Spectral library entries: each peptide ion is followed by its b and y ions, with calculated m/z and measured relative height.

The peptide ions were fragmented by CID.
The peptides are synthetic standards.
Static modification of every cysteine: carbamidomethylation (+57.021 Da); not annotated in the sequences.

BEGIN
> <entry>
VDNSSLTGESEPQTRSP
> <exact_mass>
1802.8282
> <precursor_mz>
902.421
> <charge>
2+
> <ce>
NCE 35
359.204	0.04 [y3];
416.178	0.01 [b4];
460.251	0.06 [y4];
588.310	0.02 [y5];
616.294	0.03 [b6];
685.363	1.00 [y6];
717.341	0.03 [b7];
738.352	0.02 [y14++];
774.363	0.02 [b8];
795.374	0.05 [y15++];
801.374	0.16 [b15++];
814.405	0.14 [y7];
844.890	0.58 [b16++];
990.437	0.04 [b10];
1030.480	0.05 [y9];
1087.501	0.25 [y10];
1119.480	0.28 [b11];
1188.549	0.20 [y11];
1301.633	0.05 [y12];
1344.591	0.04 [b13];
1388.665	0.04 [y13];
1445.639	0.03 [b14];
1601.740	0.02 [b15]
END

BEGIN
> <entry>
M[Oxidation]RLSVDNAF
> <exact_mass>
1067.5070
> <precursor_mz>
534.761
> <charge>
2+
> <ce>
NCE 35
166.086	0.07 [y1];
237.123	0.05 [y2];
304.144	0.02 [b2];
351.166	0.02 [y3];
417.228	0.18 [b3];
452.221	1.00 [b8++];
461.243	0.01 [y8++];
466.193	0.04 [y4];
504.260	0.04 [b4];
565.262	0.01 [y5];
603.328	0.13 [b5];
652.294	0.02 [y6];
718.355	0.07 [b6];
765.378	0.02 [y7];
832.398	0.10 [b7];
903.435	0.24 [b8]
END

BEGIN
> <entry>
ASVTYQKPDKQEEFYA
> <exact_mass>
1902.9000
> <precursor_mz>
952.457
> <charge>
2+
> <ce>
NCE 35
359.193	0.09 [b4];
400.187	0.02 [y3];
515.230	0.04 [y8++];
522.256	0.07 [b5];
529.229	0.01 [y4];
559.796	0.01 [b10++];
623.825	0.02 [b11++];
650.314	0.12 [b6];
658.272	0.02 [y5];
688.346	0.08 [b12++];
691.833	0.02 [y11++];
752.868	0.12 [b13++];
773.365	0.04 [y12++];
778.409	0.14 [b7];
786.330	0.04 [y6];
823.888	0.17 [y13++];
826.402	0.66 [b14++];
873.423	0.09 [y14++];
875.462	0.17 [b8];
907.933	1.00 [b15++];
914.425	0.23 [y7];
916.939	0.10 [y15++];
990.489	0.25 [b9];
1029.452	0.03 [y8];
1118.584	0.13 [b10];
1126.505	0.73 [y9];
1246.643	0.08 [b11];
1254.600	0.26 [y10];
1375.685	0.14 [b12];
1382.659	0.05 [y11];
1504.728	0.11 [b13];
1545.722	0.05 [y12];
1646.770	0.02 [y13];
1651.796	0.03 [b14]
END

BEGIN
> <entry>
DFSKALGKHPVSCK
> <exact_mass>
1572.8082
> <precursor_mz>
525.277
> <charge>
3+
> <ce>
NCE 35
263.103	0.05 [b2];
295.652	0.24 [y5++];
307.143	0.03 [y2];
350.135	0.02 [b3];
364.181	0.40 [y6++];
394.175	0.12 [y3];
424.237	0.02 [b8++];
428.229	0.03 [y7++];
456.740	0.06 [y8++];
478.230	0.05 [b4];
493.244	0.33 [y4];
513.282	0.17 [y9++];
541.293	0.02 [b10++];
548.800	0.18 [y10++];
549.267	0.18 [b5];
590.297	1.00 [y5];
612.848	0.12 [y11++];
634.343	0.05 [b12++];
656.364	0.28 [y12++];
662.351	0.08 [b6];
714.359	0.14 [b13++];
719.372	0.04 [b7];
727.356	0.10 [y6];
847.467	0.19 [b8];
912.472	0.02 [y8];
984.526	0.01 [b9]
END